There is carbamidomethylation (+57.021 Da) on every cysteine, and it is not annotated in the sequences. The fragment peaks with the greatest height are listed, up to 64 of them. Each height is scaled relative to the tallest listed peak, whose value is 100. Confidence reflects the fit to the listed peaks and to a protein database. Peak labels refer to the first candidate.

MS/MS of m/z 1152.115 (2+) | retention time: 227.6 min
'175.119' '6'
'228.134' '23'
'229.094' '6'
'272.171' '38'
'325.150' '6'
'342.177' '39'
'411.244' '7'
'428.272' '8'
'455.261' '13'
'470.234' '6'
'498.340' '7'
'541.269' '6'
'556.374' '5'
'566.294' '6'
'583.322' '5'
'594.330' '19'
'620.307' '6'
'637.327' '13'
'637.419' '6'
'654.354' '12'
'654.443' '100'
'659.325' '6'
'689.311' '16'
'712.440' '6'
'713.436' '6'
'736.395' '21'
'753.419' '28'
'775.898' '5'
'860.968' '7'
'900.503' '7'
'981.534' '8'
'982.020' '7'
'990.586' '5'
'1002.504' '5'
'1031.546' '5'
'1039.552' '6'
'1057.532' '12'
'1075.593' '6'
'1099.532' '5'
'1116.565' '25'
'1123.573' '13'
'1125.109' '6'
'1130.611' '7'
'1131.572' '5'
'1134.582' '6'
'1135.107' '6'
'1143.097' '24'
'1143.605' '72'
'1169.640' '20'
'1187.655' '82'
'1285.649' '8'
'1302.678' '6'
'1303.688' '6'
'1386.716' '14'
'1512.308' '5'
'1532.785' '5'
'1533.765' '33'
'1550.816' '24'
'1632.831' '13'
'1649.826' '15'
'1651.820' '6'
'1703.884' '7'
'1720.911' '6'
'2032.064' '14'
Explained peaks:
- 175.119: y1
- 272.171: y2
- 428.272: y3
- 654.443: y5
- 1187.655: y10
- 594.330: y10²⁺
- 1302.678: y11
- 1550.816: y13
- 775.898: y13²⁺
- 1720.911: y15
- 860.968: y15²⁺
- 981.534: y17²⁺
- 228.134: b2
- 342.177: b3
- 455.261: b4
- 583.322: b5
- 654.354: b6
- 753.419: b7
- 900.503: b8
- 1116.565: b10
- 2032.064: b18
- 411.244: y3-NH3
- 637.419: y5-NH3
- 1057.532: y9-NH3
- 1169.640: y10-H2O
- 1285.649: y11-NH3
- 1532.785: y13-H2O
- 1533.765: y13-NH3
- 1632.831: y14-NH3
- 1703.884: y15-NH3
- 325.150: b3-NH3
- 566.294: b5-NH3
- 637.327: b6-NH3
- 736.395: b7-NH3
- 1099.532: b10-NH3
- 1386.716: b13-NH3
- 1143.097: precursor-H2O²⁺
- 1143.605: precursor-NH3²⁺
- 229.094: int(NN)
- 470.234: int(NNLQ)
- 1303.688: y11+i
Top hit: LNNLQAVFTDLSSMDLIRPR [0.99]
PTMs: none
Monoisotopic mass: 2302.2104 Da
Explained intensity: 83%
Bonds covered: 13 of 19
Precursor neutral mass: 2302.215 Da

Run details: Origin (species): Homo sapiens. Recorded for this sample: strain: LoVo. Protein digestion was performed with trypsin. Fragmentation method: HCD.